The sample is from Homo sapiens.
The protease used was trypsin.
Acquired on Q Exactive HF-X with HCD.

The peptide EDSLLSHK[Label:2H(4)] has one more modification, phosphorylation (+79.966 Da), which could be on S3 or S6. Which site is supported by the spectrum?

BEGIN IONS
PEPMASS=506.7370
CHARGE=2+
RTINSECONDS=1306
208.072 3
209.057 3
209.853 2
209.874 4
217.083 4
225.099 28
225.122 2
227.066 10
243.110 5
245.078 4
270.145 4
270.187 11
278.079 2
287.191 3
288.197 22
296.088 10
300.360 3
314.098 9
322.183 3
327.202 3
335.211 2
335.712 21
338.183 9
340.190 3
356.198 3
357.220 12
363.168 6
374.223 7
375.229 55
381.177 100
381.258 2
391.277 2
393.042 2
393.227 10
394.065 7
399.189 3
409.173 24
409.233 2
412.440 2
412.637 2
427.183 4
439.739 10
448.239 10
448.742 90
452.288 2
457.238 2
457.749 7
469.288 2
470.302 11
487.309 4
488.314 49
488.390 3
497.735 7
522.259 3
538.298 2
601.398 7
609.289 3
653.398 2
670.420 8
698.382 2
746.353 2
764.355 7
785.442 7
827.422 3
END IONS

S3 accounts for y3 at 375.229, y4 at 488.314 and y5 at 601.398, which S6 cannot do. Answer: S3 (EDS[Phospho]LLSHK[Label:2H(4)]).

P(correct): 0.99
Matched peaks:
288.20	y2
375.23	y3
488.31	y4
601.40	y5
245.08	b2
270.19	y2-18
357.22	y3-18
470.30	y4-18
670.42	y6-98
335.71	y6-98^2
785.44	y7-98
393.23	y7-98^2
227.07	b2-18
314.10	b3-98
394.07	b3-18
427.18	b4-98
764.36	b7-98
217.08	a2
457.75	p-98^2
497.74	p-18^2
338.18	int LSH